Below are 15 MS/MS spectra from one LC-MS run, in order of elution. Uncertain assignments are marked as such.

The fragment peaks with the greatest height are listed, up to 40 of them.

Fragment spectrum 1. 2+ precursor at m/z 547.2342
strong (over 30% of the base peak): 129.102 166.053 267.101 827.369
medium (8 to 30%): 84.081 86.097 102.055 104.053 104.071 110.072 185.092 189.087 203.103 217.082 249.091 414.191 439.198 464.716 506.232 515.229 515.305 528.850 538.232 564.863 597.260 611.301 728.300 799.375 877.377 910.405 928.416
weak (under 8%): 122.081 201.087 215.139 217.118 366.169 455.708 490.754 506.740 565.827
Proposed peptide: SEKDHMVTM[Oxidation]
Reliability: confident
Modified residues: oxidation on M9
Monoisotopic mass: 1092.4580 Da
Order not shown by the fragments: S1-E2, K3-H5
Fragment annotation: 267.101 [y2]; 166.053 [y1]; 827.369 [b7]; 189.087 [a2]; 728.300 [b6]; 84.081 [immonium K-17]; 928.416 [b8]; 538.232 [precursor-18^2+]; 217.082 [b2]; 203.103 [y2-64]; 597.260 [b5]; 249.091 [y2-18]; 799.375 [a7]; 110.072 [immonium H]; 877.377 [y7]; 464.716 [b8^2+]; 910.405 [b8-18]; 414.191 [b7^2+]; 439.198 [y7^2+]; 102.055 [immonium E]; 104.053 [immonium M]; 455.708 [b8-18^2+]; 366.169 [y3]

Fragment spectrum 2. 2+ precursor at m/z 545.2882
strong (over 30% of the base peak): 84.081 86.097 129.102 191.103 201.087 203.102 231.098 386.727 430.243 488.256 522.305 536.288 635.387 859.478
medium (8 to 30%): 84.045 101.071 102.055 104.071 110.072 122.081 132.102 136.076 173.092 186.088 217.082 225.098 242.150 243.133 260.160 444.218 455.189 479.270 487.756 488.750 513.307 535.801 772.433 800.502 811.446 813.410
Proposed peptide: TESHIYRAL
Reliability: confident
Modified residues: none
Monoisotopic mass: 1088.5615 Da
Order not shown by the fragments: T1-E2, Y6-R7
Fragment annotation: 86.097 [immonium L/I]; 430.243 [y7^2+]; 522.305 [y4]; 635.387 [y5]; 859.478 [y7]; 386.727 [y6^2+]; 203.102 [a2]; 536.288 [precursor-18^2+]; 231.098 [b2]; 102.055 [immonium E]; 132.102 [y1]; 136.076 [immonium Y]; 110.072 [immonium H]; 84.045 [immonium E-18]; 225.098 [internal SH]; 217.082 [internal ES]; 455.189 [b4]; 444.218 [b7^2+]

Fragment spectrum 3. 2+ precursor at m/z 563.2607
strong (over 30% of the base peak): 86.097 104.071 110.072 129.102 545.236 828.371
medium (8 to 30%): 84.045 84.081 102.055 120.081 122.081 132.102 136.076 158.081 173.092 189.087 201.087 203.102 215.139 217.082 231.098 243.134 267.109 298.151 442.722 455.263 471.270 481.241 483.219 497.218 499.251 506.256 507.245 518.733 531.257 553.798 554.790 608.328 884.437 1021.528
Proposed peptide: HEM[Oxidation]FPAVHAA
Reliability: probable
Modified residues: oxidation on M3
Monoisotopic mass: 1124.5073 Da
Order not shown by the fragments: H1-E2, M3-V7
Fragment annotation: 110.072 [immonium H]; 828.371 [b7]; 483.219 [b8^2+]; 267.109 [b2]; 298.151 [y3]; 120.081 [immonium F]; 102.055 [immonium E]; 497.218 [b4-64]; 84.045 [immonium E-18]; 518.733 [b9^2+]

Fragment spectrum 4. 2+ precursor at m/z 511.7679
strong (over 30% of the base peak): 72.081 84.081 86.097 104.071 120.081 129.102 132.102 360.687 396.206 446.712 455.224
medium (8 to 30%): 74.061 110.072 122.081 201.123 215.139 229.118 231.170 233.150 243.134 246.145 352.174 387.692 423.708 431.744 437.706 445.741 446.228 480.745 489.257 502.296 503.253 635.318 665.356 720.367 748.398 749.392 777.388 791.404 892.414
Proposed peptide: REKESFNL
Reliability: likely
Fragment annotation: 86.097 [immonium L/I]; 360.687 [y6-17^2+]; 84.081 [immonium K-17]; 120.081 [immonium F]; 132.102 [y1]; 777.388 [b6]; 437.706 [b7-17^2+]; 229.118 [y2-17]; 503.253 [precursor-17^2+]; 246.145 [y2]; 446.228 [b7^2+]; 720.367 [y6-17]; 749.392 [a6]

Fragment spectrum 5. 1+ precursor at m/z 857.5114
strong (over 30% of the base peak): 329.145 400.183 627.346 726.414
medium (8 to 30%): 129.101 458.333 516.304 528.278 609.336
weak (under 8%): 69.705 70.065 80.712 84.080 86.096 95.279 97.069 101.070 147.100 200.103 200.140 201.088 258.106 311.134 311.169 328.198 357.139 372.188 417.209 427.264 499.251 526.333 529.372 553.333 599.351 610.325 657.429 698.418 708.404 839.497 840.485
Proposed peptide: AEQAKVVL
Reliability: confident
Modified residues: none
Monoisotopic mass: 856.5018 Da
Order not shown by the fragments: A1-E2
Fragment annotation: 627.346 [b6]; 726.414 [b7]; 400.183 [b4]; 329.145 [b3]; 528.278 [b5]; 609.336 [b6-18]; 458.333 [y4]; 599.351 [a6]; 101.070 [immonium Q]; 328.198 [internal QAK]; 200.140 [internal AK]; 84.080 [immonium K-17]; 529.372 [y5]; 698.418 [a7]; 839.497 [precursor-18]; 610.325 [b6-17]; 200.103 [internal QA]; 201.088 [b2]; 372.188 [a4]; 840.485 [precursor-17]; 427.264 [internal QAKV]; 657.429 [y6]; 86.096 [immonium L/I]; 708.404 [b7-18]

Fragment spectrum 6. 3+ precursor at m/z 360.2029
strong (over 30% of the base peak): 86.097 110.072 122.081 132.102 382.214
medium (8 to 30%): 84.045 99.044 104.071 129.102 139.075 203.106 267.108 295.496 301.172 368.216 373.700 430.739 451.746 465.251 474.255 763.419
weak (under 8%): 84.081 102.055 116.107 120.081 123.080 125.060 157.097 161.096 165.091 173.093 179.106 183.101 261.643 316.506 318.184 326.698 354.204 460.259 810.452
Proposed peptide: HEVRIQPSL
Reliability: probable
Modified residues: none
Monoisotopic mass: 1077.5931 Da
Order not shown by the fragments: H1-E2, V3-R4
Fragment annotation: 86.097 [immonium L/I]; 382.214 [b6^2+]; 132.102 [y1]; 110.072 [immonium H]; 474.255 [b8^2+]; 373.700 [b6-17^2+]; 465.251 [b8-18^2+]; 267.108 [b2]; 430.739 [b7^2+]; 84.045 [immonium E-18]; 763.419 [b6]; 102.055 [immonium E]; 354.204 [precursor-18^3+]; 318.184 [b5^2+]; 261.643 [b4^2+]

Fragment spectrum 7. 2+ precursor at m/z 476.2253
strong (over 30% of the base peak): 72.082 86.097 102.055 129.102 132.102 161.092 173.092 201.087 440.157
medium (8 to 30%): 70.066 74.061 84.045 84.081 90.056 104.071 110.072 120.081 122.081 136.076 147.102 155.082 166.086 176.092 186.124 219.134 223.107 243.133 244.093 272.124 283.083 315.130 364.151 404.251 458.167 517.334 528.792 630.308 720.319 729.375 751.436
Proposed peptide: AEYINEAAA
Reliability: probable
Modified residues: none
Monoisotopic mass: 950.4345 Da
Order not shown by the fragments: A1-E2, I4-E6
Fragment annotation: 86.097 [immonium L/I]; 201.087 [b2]; 173.092 [a2]; 161.092 [y2]; 102.055 [immonium E]; 90.056 [y1]; 136.076 [immonium Y]; 720.319 [b6]; 315.130 [internal NEA]; 84.045 [immonium E-18]; 364.151 [b3]
Probable second peptide in the scan: AEAYLGKTV, 2+, precursor 476.26. Ions: 219.134 [y2]; 272.124 [b3]; 404.251 [y4]; 517.334 [y5]; 751.436 [y7]

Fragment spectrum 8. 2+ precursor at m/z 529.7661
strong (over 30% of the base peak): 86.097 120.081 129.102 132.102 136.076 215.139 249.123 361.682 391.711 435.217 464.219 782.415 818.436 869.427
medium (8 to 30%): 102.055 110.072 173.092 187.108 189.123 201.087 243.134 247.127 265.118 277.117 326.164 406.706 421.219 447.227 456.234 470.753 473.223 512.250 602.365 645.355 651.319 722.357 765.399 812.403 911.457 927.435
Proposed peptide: FEHRIEDL
Reliability: confident
Modified residues: none
Monoisotopic mass: 1057.5193 Da
Order not shown by the fragments: R4-E6
Fragment annotation: 86.097 [immonium L/I]; 120.081 [immonium F]; 391.711 [y6^2+]; 782.415 [y6]; 249.123 [a2]; 464.219 [b7^2+]; 132.102 [y1]; 215.139 [internal IE-28]; 406.706 [b6^2+]; 243.134 [internal IE]; 110.072 [immonium H]; 645.355 [y5]; 102.055 [immonium E]; 277.117 [b2]; 911.457 [y7]; 456.234 [y7^2+]; 247.127 [y2]; 812.403 [b6]; 927.435 [b7]; 447.227 [y7-18^2+]

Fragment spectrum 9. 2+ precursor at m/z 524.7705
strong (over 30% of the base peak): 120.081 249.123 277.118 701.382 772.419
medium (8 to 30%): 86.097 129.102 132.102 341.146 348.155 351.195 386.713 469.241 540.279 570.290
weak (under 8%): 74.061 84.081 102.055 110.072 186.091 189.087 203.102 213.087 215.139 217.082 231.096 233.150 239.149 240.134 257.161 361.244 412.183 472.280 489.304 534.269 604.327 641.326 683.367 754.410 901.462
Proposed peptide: FEAPDQKTL
Reliability: confident
Modified residues: none
Monoisotopic mass: 1047.5237 Da
Order not shown by the fragments: none
Fragment annotation: 277.118 [b2]; 249.123 [a2]; 120.081 [immonium F]; 701.382 [y6]; 772.419 [y7]; 351.195 [y6^2+]; 86.097 [immonium L/I]; 348.155 [b3]; 469.241 [internal PDQK]; 386.713 [y7^2+]; 341.146 [internal PDQ]; 132.102 [y1]; 570.290 [internal PDQKT]; 489.304 [y4]; 412.183 [internal APDQ]; 361.244 [y3]; 102.055 [immonium E]; 84.081 [immonium K-17]; 233.150 [y2]; 604.327 [y5]; 754.410 [y7-18]; 74.061 [immonium T]; 257.161 [internal QK]; 901.462 [y8]; 683.367 [y6-18]; 213.087 [internal PD]; 472.280 [y4-17]; 215.139 [y2-18]

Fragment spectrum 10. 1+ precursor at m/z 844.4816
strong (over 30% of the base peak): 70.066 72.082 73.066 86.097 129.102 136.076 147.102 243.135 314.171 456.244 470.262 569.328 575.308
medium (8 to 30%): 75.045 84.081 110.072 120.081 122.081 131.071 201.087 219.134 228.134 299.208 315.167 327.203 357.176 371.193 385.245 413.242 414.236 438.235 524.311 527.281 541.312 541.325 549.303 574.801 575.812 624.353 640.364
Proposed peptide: LEAVGVASV
Reliability: confident
Modified residues: none
Monoisotopic mass: 843.4702 Da
Order not shown by the fragments: L1-E2, S8-V9
Fragment annotation: 86.097 [immonium L/I]; 314.171 [b3]; 470.262 [b5]; 72.082 [immonium V]; 569.328 [b6]; 243.135 [b2]; 327.203 [internal AVGV]; 385.245 [a4]; 228.134 [internal AVG]; 640.364 [b7]; 315.167 [internal GVAS]; 414.236 [y5-18]; 413.242 [b4]; 357.176 [internal EAVG]

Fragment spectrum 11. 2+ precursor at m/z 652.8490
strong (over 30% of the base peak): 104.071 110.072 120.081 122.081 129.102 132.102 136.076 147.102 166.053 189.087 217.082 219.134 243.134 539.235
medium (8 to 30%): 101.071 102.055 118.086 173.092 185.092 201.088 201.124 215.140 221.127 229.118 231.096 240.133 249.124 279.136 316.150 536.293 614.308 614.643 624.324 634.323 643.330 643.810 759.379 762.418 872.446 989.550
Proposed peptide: SEVNLKLQNIM[Oxidation]
Reliability: confident
Modified residues: oxidation on M11
Monoisotopic mass: 1303.6806 Da
Order not shown by the fragments: S1-E2, N4-L5, L7-N9
Fragment annotation: 217.082 [b2]; 166.053 [y1]; 189.087 [a2]; 279.136 [y2]; 989.550 [y8]; 215.140 [y2-64]; 762.418 [y6]; 102.055 [immonium E]; 634.323 [y5]; 101.071 [immonium Q]; 316.150 [b3]; 536.293 [y9-17^2+]

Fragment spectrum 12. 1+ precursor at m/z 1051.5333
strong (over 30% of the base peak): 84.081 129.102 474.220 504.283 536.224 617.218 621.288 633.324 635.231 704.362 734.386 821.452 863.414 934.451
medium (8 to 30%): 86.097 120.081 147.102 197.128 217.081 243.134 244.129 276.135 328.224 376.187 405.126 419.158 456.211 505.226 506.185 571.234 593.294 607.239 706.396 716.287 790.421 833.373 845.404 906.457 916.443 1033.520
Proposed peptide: TEKDFLEAV
Reliability: confident
Modified residues: none
Monoisotopic mass: 1050.5233 Da
Order not shown by the fragments: T1-D4, L6-E7
Fragment annotation: 863.414 [b7]; 934.451 [b8]; 621.288 [b5]; 474.220 [b4]; 84.081 [immonium K-17]; 504.283 [internal KDFL]; 1033.520 [precursor-18]; 845.404 [b7-18]; 86.097 [immonium L/I]; 243.134 [internal LE]; 916.443 [b8-18]; 456.211 [b4-18]; 120.081 [immonium F]; 376.187 [internal DFL]; 593.294 [a5]; 505.226 [internal DFLE]; 906.457 [a8]; 244.129 [internal KD]

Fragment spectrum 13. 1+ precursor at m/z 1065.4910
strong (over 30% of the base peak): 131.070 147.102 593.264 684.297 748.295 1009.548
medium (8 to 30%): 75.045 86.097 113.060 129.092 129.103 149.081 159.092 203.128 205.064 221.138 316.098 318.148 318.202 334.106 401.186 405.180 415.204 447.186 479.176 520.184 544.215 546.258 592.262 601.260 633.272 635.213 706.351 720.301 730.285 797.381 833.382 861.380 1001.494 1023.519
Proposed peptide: IDWEGM[Oxidation]ISV
Reliability: confident
Modified residues: oxidation on M6
Monoisotopic mass: 1064.4848 Da
Order not shown by the fragments: I1-G5, S8-V9
Fragment annotation: 748.295 [b6]; 684.297 [b6-64]; 318.148 [internal GM[Oxidation]I]; 861.380 [b7]; 720.301 [a6]; 334.106 [internal EGM[Oxidation]]; 797.381 [b7-64]; 159.092 [immonium W]; 86.097 [immonium L/I]; 833.382 [a7]; 405.180 [internal GM[Oxidation]IS]; 316.098 [internal EGM[Oxidation]-18]; 730.285 [b6-18]; 1001.494 [precursor-64]; 520.184 [internal WEGM[Oxidation]]; 601.260 [b5]; 318.202 [y3]

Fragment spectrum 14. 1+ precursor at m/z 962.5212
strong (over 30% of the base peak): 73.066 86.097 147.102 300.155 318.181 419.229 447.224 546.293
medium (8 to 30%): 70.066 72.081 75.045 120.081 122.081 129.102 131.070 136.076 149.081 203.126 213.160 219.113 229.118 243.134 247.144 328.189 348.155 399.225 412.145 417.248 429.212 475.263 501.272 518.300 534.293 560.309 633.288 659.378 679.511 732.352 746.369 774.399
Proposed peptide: VEAFVIDAV
Reliability: confident
Modified residues: none
Monoisotopic mass: 961.5120 Da
Order not shown by the fragments: V1-E2, A8-V9
Fragment annotation: 447.224 [b4]; 300.155 [b3]; 546.293 [b5]; 86.097 [immonium L/I]; 419.229 [a4]; 318.181 [internal AFV]; 72.081 [immonium V]; 399.225 [y4-18]; 518.300 [a5]; 229.118 [b2]; 348.155 [internal EAF]; 120.081 [immonium F]; 429.212 [b4-18]; 247.144 [internal FV]; 328.189 [internal VID]; 774.399 [b7]; 213.160 [internal VI]; 219.113 [internal AF]; 659.378 [b6]

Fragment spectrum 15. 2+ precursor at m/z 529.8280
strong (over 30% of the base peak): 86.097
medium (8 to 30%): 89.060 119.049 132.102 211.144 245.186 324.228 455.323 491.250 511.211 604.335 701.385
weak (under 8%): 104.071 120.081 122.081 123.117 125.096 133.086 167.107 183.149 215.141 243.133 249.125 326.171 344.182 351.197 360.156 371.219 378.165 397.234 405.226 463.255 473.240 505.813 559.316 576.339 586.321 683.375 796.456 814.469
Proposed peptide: IETFIPLLL
Reliability: confident
Modified residues: none
Monoisotopic mass: 1057.6423 Da
Order not shown by the fragments: I1-E2
Fragment annotation: 86.097 [immonium L/I]; 132.102 [y1]; 245.186 [y2]; 604.335 [b5]; 701.385 [b6]; 211.144 [internal IP]; 491.250 [b4]; 455.323 [y4]; 324.228 [internal IPL]; 814.469 [b7]; 473.240 [b4-18]; 183.149 [internal IP-28]; 243.133 [b2]; 576.339 [a5]; 586.321 [b5-18]; 120.081 [immonium F]; 796.456 [b7-18]; 344.182 [b3]; 683.375 [b6-18]; 463.255 [a4]; 378.165 [internal ETF]; 215.141 [a2]; 249.125 [internal TF]; 326.171 [b3-18]; 360.156 [internal ETF-18]

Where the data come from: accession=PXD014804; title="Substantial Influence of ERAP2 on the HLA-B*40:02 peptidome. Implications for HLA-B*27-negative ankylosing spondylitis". The analysed material came from Homo sapiens. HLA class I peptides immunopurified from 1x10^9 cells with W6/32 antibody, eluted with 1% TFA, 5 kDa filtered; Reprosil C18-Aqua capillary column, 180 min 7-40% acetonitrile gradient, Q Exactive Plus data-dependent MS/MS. Sample conditions: strain: HMy2.C1R transfected with HLA-B*40:02; material: B lymphoblastoid cells; extract: HLA class I-bound peptides (W6/32 immunoaffinity, acid elution). Protease treatment was omitted before the peptides were measured. The fragmentation method was HCD.